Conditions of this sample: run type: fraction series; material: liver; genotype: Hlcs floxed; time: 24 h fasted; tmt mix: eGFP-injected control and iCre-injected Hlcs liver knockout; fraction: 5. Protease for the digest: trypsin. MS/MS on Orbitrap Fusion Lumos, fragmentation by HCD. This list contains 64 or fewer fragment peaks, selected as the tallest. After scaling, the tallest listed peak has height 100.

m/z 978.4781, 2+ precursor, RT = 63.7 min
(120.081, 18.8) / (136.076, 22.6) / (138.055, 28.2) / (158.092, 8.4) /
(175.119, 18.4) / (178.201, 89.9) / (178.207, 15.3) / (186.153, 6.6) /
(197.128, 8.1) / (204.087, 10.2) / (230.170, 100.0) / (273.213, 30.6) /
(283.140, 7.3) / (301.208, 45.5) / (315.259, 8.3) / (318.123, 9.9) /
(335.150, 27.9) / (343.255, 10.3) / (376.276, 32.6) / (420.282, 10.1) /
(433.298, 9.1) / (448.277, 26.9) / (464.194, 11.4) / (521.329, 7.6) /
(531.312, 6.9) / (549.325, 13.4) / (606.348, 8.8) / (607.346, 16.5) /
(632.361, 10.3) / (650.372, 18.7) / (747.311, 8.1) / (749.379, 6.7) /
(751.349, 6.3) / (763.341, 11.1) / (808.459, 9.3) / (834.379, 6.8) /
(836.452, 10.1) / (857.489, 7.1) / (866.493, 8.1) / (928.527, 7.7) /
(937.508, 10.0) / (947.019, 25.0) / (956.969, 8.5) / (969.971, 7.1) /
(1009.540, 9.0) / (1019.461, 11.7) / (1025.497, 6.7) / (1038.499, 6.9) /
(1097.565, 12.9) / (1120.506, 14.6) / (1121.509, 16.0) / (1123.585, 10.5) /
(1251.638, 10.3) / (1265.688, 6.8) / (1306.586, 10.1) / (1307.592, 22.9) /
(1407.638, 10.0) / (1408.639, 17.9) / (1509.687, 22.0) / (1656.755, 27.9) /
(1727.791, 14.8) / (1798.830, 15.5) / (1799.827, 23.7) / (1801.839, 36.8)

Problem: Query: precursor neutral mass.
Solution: 1954.942 Da = 2 × (m/z − 1.00728).

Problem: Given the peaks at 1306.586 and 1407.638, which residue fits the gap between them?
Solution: A residue mass of 101.048, that of threonine (T), matches the observed gap of 101.052.

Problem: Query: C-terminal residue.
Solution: R, arginine.

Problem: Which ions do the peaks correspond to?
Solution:
- 175.119: y1 +R
- 335.150: y2 +C[+57.0215]
- 464.194: y3 +E
- 763.341: y6 +GIE
- 834.379: y7 +A
- 1019.461: y9 +AN
- 1120.506: y10 +T
- 1306.586: y11 +W
- 1407.638: y12 +T
- 301.208: b1 +[+229.1629]-A
- 448.277: b2 +F
- 549.325: b3 +T
- 650.372: b4 +T
- 836.452: b5 +W
- 937.508: b6 +T
- 158.092: y1-NH3
- 318.123: y2-NH3
- 531.312: b3-H2O
- 632.361: b4-H2O
- 273.213: a1
- 420.282: a2
- 521.329: a3
- 808.459: a5
- 969.971: prec-NH3++
- 120.081: immonium F
- 230.170: tag ion
- 1121.509: y10 iso1

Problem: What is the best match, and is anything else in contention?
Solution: [+229.1629]-AFTTWTANAGIEEC[+57.0215]R
P(correct): 99%
Lower-ranked matches: none in contention